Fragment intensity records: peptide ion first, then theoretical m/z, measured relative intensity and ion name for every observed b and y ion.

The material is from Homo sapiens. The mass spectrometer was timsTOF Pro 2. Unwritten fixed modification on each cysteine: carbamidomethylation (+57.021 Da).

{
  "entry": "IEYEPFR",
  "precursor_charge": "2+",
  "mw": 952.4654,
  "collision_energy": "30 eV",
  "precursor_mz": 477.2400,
  "mz_values": [243.134, 322.187, 406.197, 419.240, 548.283, 711.346, 840.389],
  "intensity_values": [12, 4, 5, 86, 14, 100, 46],
  "assignment": ["b2", "y2", "b3", "y3", "y4", "y5", "y6"]
}

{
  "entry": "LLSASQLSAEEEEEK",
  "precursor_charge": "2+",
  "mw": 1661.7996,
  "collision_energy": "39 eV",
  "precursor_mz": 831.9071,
  "mz_values": [227.175, 314.207, 385.245, 472.277, 600.335, 663.283, 713.419, 792.326, 800.451, 863.363, 871.488, 950.395, 1349.607, 1436.639],
  "intensity_values": [90, 89, 85, 23, 73, 69, 55, 42, 37, 60, 53, 55, 100, 16],
  "assignment": ["b2", "b3", "b4", "b5", "b6", "y5", "b7", "y6", "b8", "y7", "b9", "y8", "y12", "y13"]
}

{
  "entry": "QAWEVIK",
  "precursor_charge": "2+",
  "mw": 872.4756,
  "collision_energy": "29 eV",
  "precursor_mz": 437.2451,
  "mz_values": [260.197, 359.265, 386.182, 488.308, 674.387, 745.424],
  "intensity_values": [39, 100, 62, 49, 51, 16],
  "assignment": ["y2", "y3", "b3", "y4", "y5", "y6"]
}

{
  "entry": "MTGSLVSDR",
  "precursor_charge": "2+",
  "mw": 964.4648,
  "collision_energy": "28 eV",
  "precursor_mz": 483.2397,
  "mz_values": [233.095, 377.149, 377.178, 476.246, 589.301, 589.330, 676.362, 733.384, 834.432],
  "intensity_values": [82, 71, 64, 100, 80, 84, 46, 87, 39],
  "assignment": ["b2", "b4", "y3", "y4", "b6", "y5", "y6", "y7", "y8"]
}

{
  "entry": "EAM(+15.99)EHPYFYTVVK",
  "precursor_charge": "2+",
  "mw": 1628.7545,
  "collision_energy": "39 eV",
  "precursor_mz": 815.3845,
  "mz_values": [246.181, 345.250, 446.297, 609.361, 614.224, 874.340, 919.492, 1016.545, 1021.408, 1153.604, 1285.519],
  "intensity_values": [64, 100, 68, 100, 95, 45, 25, 55, 55, 91, 27],
  "assignment": ["y2", "y3", "y4", "y5", "b5", "b7", "y7", "y8", "b8", "y9", "b10"]
}

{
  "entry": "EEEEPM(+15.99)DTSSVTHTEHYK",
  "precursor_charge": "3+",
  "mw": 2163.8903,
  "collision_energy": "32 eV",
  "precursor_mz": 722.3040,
  "mz_values": [259.092, 310.176, 388.135, 407.696, 447.235, 517.178, 551.270, 594.786, 645.310, 677.325, 702.823, 776.341, 814.384, 824.867, 889.388, 915.432, 953.910, 1018.431, 1101.532],
  "intensity_values": [64, 59, 78, 63, 42, 36, 19, 31, 52, 18, 49, 43, 11, 100, 43, 8, 34, 56, 8],
  "assignment": ["b2", "y2", "b3", "y6^2", "y3", "b4", "y9^2", "y10^2", "y11^2", "y5", "y12^2", "y13^2", "y6", "y14^2", "y15^2", "y7", "y16^2", "y17^2", "y9"]
}

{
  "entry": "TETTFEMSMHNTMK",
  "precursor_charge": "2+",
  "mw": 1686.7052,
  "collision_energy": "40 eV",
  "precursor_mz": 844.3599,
  "mz_values": [231.098, 278.153, 332.145, 379.201, 493.244, 580.261, 630.303, 709.304, 761.343, 840.344, 848.375, 927.376, 979.416, 1108.458, 1195.476, 1255.527, 1457.622],
  "intensity_values": [68, 65, 40, 96, 100, 25, 95, 82, 81, 40, 79, 49, 19, 65, 79, 19, 40],
  "assignment": ["b2", "y2", "b3", "y3", "y4", "b5", "y5", "b6", "y6", "b7", "y7", "b8", "y8", "y9", "b10", "y10", "y12"]
}